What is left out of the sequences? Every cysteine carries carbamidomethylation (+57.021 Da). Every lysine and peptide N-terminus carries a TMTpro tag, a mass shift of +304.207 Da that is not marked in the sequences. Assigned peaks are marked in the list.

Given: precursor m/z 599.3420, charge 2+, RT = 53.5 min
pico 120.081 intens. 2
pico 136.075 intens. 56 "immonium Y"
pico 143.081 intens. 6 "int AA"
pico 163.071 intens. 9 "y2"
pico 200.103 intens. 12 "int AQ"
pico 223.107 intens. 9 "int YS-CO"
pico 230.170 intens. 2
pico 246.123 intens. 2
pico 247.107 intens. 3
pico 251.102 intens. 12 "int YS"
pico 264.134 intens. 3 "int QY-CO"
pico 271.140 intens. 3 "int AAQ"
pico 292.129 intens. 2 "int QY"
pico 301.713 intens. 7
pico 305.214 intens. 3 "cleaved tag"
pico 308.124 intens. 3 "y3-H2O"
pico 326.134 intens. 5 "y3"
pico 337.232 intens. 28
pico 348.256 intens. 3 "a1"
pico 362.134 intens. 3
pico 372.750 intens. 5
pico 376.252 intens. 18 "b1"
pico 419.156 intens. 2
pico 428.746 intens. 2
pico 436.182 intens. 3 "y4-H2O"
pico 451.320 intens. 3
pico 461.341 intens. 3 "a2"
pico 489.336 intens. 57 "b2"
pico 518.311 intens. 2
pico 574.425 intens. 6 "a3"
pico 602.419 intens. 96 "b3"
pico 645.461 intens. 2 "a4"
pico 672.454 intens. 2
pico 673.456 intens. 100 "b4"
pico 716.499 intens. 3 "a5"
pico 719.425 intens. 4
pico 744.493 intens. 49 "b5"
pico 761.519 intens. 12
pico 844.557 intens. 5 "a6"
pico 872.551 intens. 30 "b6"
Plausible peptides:
  ALIAAQYSG (99%)
Theoretical neutral mass: 1196.6726 Da | Error: -2.6 ppm | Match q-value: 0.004 | Protein: Elongation factor 1-gamma (EEF1G, P26641) | Termini: one end was not made by the enzyme | Residues the ladder does not order: S8-G9

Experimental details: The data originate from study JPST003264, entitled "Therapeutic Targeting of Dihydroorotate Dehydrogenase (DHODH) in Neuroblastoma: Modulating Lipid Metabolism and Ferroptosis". Sample origin: Homo sapiens. Experimental condition: strain: SK-N-BE(2)C; material: cells; medium: DMEM with 10% fetal bovine serum; mixed conditions: Regorafenib vs DMSO vehicle, DHODH shRNA knockdown vs LacZ control; fraction: fraction 7. Cleavage enzyme: trypsin. MS instrument: Orbitrap Fusion Lumos | fragmentation: HCD.